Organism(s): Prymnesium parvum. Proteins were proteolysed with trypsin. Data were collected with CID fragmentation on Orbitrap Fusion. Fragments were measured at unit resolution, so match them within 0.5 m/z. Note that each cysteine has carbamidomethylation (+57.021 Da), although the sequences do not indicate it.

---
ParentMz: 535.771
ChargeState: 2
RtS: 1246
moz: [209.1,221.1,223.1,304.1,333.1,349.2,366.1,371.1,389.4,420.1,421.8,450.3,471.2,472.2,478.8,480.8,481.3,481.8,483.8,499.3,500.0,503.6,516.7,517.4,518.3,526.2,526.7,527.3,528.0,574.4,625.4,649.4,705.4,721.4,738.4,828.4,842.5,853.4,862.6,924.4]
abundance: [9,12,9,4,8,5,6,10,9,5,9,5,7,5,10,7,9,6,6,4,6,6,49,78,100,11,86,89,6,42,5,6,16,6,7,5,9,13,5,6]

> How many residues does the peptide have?
Residue count: 10.

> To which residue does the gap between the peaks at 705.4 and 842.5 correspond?
The observed gap, 137.1, agrees with the residue mass of histidine (H), 137.1.

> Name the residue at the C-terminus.
K, that is, lysine.

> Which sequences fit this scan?
1) NGGHCVISVK 99%

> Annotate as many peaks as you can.
333.1 [y3] | 705.4 [y6] | 842.5 [y7] | 421.8 [y7(2+)] | 450.3 [y8(2+)] | 478.8 [y9(2+)] | 366.1 [b4] | 526.2 [b5] | 625.4 [b6] | 738.4 [b7] | 924.4 [b9] | 349.2 [b4-NH3] | 721.4 [b7-NH3] | 526.7 [precursor-H2O(2+)]

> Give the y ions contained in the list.
y3, y6, y7, y8 and y9.

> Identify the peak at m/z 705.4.
Ion: y6. m/z: 705.4. Corresponds to the last 6 residues (CVISVK), charge 1+.

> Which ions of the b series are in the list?
b4, b5, b6, b7 and b9.

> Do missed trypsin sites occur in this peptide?
Zero.